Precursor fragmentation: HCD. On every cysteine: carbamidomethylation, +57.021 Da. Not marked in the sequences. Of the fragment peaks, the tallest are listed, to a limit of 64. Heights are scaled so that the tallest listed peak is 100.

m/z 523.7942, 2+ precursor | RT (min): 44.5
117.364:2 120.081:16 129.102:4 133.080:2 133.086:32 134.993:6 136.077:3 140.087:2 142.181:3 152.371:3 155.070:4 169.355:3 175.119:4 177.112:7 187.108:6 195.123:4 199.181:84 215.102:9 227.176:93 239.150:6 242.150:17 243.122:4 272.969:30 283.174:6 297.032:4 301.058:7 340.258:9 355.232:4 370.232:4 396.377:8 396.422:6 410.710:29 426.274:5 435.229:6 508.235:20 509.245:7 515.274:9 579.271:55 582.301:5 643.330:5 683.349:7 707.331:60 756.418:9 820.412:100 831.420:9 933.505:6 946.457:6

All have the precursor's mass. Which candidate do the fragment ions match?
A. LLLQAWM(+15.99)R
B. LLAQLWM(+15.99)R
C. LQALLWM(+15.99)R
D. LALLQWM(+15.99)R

A (LLLQAWM(+15.99)R). The b and y ions that match come to 9 for A, 7 for B, 5 for C and 3 for D.

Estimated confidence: 99%
Explained peaks: 175.119 y1+, 199.181 a2+, 227.176 b2+, 242.150 int. LQ, 340.258 b3+, 355.232 int. LLQ, 410.710 y6++, 426.274 int. LLQA, 508.235 y3+, 515.274 precursor-NH3++, 579.271 y4+, 643.330 y5-CH4SO+, 707.331 y5+, 756.418 y6-CH4SO+, 820.412 y6+, 933.505 y7+